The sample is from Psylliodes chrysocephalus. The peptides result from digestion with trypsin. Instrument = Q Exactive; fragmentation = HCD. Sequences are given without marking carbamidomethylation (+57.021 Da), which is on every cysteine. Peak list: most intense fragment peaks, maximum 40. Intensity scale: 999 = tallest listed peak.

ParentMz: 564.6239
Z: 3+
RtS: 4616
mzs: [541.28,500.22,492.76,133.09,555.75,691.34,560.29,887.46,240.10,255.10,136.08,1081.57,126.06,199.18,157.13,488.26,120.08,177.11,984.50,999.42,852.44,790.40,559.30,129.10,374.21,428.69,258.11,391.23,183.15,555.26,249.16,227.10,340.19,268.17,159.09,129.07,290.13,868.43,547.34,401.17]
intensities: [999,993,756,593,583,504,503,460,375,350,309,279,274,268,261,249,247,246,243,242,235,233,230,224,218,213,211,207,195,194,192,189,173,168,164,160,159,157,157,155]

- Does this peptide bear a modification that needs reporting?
  Yes, the peptide has acetylation on the N-terminus.

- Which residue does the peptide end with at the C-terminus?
  Arginine, written R.

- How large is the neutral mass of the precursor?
  With 1.00728 as the proton mass, (m/z − 1.00728) × 3 = 1690.850 Da.

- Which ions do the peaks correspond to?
  * 541.28 = y9²⁺
* 492.76 = y8²⁺
* 691.34 = y5
* 560.29 = y4
* 887.46 = y7
* 255.10 = b2-H2O
* 1081.57 = y9
* 984.50 = y8
* 790.40 = y6
* 374.21 = y3
* 391.23 = int. PPPV
* 159.09 = W immonium
* 401.17 = b3

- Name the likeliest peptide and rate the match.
  [+42.0106]-TEQPLPPPVMWAQR
Chance of being right: 0.99
Runners-up: none close

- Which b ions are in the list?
  b3.

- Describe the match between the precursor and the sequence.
  The mass error is -0.1 ppm, as the calculated m/z is 564.6240.

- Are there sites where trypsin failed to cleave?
  Zero.

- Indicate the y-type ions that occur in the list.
  y3, y4, y5, y6, y7, y8 and y9.